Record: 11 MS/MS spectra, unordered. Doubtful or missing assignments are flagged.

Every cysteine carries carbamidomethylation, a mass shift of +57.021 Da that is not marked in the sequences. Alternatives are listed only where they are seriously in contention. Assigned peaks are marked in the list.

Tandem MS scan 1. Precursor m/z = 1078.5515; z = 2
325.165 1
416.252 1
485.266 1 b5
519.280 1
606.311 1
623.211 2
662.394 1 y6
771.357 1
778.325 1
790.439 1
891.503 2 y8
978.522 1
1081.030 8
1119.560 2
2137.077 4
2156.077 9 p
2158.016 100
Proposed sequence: VVASQSSFSATAEQTIMSALK [low]
Precursor neutral mass: 2155.088 Da

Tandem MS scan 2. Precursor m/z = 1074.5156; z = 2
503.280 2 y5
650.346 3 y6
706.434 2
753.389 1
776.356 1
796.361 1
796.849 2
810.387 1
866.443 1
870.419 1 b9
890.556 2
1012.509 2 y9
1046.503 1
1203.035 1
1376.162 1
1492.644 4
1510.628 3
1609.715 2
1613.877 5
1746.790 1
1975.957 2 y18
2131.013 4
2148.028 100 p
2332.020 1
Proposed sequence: GDVAEGDLIEHFSQFGAVEK [fairly high]
Theoretical neutral mass: 2147.0171 Da
Mass error: -0.2 ppm
Cleavages seen: 5 of 19
Species: Mus musculus
Precursor neutral mass: 2147.017 Da
Residues whose order the peaks leave open: G1-D2, V3-I9, E10-H11, F12-Q14, G16-K20

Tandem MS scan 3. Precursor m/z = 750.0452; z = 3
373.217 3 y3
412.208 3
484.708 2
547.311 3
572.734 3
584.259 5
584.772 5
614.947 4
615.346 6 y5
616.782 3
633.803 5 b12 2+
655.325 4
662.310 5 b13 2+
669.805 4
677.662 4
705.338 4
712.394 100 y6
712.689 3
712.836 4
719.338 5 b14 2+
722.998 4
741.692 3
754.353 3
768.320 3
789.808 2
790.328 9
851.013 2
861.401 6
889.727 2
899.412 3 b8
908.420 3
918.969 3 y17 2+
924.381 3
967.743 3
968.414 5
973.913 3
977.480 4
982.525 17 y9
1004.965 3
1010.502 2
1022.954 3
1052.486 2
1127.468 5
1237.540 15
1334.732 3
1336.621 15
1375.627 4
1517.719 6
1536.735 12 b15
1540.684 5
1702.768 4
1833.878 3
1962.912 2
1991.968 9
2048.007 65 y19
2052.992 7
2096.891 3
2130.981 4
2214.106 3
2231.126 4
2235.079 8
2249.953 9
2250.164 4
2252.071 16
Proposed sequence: LSPNTDRDPGNVGNVPLEPTR [fairly high]
Theoretical neutral mass: 2247.1244 Da
Mass error: -4.7 ppm
Cleavages seen: 9 of 20
Species: Mus musculus
Precursor neutral mass: 2247.114 Da
Residues whose order the peaks leave open: L1-S2, P3-N4, T5-D8, P9-V12, L17-E18, P19-R21

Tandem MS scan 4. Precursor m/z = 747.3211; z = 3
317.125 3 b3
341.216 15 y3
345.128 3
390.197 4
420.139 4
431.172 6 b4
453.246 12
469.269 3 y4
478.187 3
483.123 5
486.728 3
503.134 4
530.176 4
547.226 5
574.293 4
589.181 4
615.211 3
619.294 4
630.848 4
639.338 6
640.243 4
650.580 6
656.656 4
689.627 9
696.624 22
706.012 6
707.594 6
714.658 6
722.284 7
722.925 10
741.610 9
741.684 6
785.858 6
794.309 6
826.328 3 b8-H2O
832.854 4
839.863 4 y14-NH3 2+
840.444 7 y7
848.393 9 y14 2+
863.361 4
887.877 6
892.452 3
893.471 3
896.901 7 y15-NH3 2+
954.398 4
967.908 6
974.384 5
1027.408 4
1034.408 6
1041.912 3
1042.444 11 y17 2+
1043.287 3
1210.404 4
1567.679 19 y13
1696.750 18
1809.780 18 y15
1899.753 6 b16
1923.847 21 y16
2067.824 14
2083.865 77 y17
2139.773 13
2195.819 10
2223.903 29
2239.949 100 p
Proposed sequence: GVCNNQGNCHCVQGWQPPK [fairly high]
Theoretical neutral mass: 2238.9470 Da
Mass error: -2.4 ppm
Cleavages seen: 8 of 18
Precursor neutral mass: 2238.941 Da
Residues whose order the peaks leave open: G1-V2, G7-V12, Q13-W15, P17-K19

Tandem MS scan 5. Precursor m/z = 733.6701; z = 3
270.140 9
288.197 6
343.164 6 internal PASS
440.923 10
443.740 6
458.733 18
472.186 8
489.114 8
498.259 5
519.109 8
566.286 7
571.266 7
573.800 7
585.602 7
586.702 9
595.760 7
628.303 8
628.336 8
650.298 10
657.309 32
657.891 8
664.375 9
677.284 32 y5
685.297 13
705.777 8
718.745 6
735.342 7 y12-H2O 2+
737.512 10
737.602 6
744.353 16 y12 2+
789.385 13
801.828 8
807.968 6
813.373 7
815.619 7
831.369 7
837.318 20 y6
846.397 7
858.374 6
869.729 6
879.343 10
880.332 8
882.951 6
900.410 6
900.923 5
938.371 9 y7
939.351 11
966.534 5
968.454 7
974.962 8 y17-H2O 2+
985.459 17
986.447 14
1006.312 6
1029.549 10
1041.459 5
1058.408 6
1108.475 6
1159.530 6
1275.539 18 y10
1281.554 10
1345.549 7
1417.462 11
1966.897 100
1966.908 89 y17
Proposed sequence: TMPASSHLVSHLTCPMCNR [fairly high]
Theoretical neutral mass: 2197.9853 Da
Mass error: +1.4 ppm
Cleavages seen: 6 of 18
Species: Mus musculus
Precursor neutral mass: 2197.988 Da
Residues whose order the peaks leave open: T1-M2, P3-H7, L8-V9, S10-L12, P15-R19

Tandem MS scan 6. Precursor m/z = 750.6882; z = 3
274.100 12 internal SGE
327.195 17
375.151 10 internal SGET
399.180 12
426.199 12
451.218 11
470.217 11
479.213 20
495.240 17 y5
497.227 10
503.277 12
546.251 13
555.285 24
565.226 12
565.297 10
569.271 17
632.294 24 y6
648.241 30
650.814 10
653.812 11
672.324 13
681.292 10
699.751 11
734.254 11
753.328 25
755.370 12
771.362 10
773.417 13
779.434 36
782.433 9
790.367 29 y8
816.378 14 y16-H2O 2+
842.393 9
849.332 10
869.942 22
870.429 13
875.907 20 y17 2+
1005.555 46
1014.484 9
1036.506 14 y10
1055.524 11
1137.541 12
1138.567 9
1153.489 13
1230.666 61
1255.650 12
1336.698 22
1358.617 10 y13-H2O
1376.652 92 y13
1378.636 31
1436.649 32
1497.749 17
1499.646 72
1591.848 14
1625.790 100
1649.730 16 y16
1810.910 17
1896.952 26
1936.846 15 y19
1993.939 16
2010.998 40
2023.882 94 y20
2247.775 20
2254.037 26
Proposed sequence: LLSGETSGEPQDFVASHSSSSK [fairly high]
Theoretical neutral mass: 2249.0448 Da
Mass error: -0.9 ppm
Cleavages seen: 9 of 21
Species: Mus musculus
Precursor neutral mass: 2249.043 Da
Residues whose order the peaks leave open: G4-E5, S7-E9, P10-D12, F13-V14, A15-S16, S18-K22

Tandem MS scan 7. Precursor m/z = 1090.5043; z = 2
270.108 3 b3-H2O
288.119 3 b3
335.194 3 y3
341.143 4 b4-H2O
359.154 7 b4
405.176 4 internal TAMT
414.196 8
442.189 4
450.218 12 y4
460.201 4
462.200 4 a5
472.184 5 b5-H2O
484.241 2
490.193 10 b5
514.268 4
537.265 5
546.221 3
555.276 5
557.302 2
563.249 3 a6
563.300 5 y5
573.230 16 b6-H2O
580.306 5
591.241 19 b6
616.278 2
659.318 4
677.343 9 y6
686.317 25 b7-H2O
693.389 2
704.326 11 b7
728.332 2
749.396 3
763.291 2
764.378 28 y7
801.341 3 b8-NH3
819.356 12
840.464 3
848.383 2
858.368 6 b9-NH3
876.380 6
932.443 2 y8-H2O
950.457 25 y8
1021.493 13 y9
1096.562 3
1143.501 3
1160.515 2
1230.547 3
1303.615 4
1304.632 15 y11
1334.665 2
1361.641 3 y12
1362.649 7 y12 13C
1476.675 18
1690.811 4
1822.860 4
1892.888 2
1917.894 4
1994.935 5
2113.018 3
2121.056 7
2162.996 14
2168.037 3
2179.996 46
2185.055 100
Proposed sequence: GETAMTINGPWAWSNIDTSK isolated at M+1 [fairly high]
Theoretical neutral mass: 2178.0052 Da
Cleavages seen: 14 of 19
Precursor neutral mass: 2178.994 Da (M+1 peak)
Residues whose order the peaks leave open: G1-T3, P10-W11, T18-K20

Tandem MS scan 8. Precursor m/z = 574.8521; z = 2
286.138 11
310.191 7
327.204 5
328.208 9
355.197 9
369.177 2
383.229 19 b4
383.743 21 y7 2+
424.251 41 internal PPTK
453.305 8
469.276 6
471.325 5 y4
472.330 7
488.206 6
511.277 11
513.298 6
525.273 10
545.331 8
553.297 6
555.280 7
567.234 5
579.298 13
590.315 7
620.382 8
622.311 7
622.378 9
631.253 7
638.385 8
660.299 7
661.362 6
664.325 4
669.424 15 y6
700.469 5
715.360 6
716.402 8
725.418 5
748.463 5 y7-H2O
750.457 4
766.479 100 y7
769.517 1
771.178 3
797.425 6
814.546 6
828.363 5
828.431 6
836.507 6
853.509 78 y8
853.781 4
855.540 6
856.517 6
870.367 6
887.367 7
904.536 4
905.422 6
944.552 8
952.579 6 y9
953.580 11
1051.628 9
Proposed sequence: VPVSPPTKPVK [high]
Theoretical neutral mass: 1147.6965 Da
Mass error: -6.0 ppm
Cleavages seen: 5 of 10
Species: Mus musculus
Precursor neutral mass: 1147.690 Da
Residues whose order the peaks leave open: V1-P2, P6-T7, K8-K11

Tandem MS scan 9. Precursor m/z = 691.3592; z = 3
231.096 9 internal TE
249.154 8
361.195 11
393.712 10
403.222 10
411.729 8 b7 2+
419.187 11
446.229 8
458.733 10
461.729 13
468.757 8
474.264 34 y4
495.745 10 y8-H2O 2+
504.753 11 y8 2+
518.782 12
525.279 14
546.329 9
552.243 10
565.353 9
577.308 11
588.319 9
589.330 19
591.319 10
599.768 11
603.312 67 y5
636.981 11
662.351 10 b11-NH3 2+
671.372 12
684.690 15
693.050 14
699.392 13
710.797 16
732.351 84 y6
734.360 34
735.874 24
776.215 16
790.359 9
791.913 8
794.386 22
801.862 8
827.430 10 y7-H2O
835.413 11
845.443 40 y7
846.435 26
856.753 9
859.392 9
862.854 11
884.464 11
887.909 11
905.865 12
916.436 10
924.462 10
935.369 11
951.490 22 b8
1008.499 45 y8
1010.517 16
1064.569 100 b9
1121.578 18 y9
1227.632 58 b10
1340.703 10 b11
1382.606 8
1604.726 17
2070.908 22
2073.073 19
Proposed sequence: KHVDIQTELYLEEIADR [fairly high]
Theoretical neutral mass: 2071.0586 Da
Mass error: -1.4 ppm
Cleavages seen: 7 of 16
Precursor neutral mass: 2071.056 Da
Residues whose order the peaks leave open: K1-T7, I14-R17

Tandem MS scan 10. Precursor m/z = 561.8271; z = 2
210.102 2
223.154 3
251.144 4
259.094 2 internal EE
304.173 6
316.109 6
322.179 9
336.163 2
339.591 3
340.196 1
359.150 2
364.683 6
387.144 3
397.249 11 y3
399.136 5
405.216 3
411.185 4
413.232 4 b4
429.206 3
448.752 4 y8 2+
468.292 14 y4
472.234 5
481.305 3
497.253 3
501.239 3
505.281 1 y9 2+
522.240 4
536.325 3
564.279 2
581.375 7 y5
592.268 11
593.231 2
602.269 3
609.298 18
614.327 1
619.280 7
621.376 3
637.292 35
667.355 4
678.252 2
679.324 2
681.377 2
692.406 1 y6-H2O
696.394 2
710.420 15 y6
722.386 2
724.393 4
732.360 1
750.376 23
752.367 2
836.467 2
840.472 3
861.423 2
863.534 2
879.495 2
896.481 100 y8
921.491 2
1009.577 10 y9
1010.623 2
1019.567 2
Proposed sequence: LIGEELAHLK [high]
Theoretical neutral mass: 1121.6445 Da
Mass error: -4.3 ppm
Cleavages seen: 6 of 9
Species: Mus musculus
Precursor neutral mass: 1121.640 Da
Residues whose order the peaks leave open: G3-E4, H8-K10

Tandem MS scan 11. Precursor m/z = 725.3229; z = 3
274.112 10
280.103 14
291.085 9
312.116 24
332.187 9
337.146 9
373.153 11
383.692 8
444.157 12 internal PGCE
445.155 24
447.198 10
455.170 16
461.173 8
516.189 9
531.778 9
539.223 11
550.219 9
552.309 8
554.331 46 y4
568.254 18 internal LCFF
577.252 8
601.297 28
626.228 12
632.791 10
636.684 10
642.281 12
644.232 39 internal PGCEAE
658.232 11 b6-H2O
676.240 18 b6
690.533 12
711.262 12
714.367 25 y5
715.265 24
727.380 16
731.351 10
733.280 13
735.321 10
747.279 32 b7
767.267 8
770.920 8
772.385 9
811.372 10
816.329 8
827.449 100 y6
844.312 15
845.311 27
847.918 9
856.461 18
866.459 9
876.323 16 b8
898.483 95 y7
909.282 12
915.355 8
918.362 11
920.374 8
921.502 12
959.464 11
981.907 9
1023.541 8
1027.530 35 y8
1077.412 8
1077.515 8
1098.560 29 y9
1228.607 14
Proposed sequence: MTPGCEAEAEAEALCFFIK [high]
Theoretical neutral mass: 2172.9530 Da
Mass error: -2.8 ppm
Cleavages seen: 9 of 18
Species: Mus musculus
Precursor neutral mass: 2172.947 Da
Residues whose order the peaks leave open: M1-E6, A9-E10, F16-K19

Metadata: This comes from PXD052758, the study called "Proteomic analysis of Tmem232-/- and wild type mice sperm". The material is from Mus musculus. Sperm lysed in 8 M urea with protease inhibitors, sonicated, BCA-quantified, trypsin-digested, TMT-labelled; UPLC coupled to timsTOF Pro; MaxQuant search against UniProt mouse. Peptides were produced with trypsin as the protease. Run on timsTOF Pro. Note that fragments of known charge are reported as if singly charged.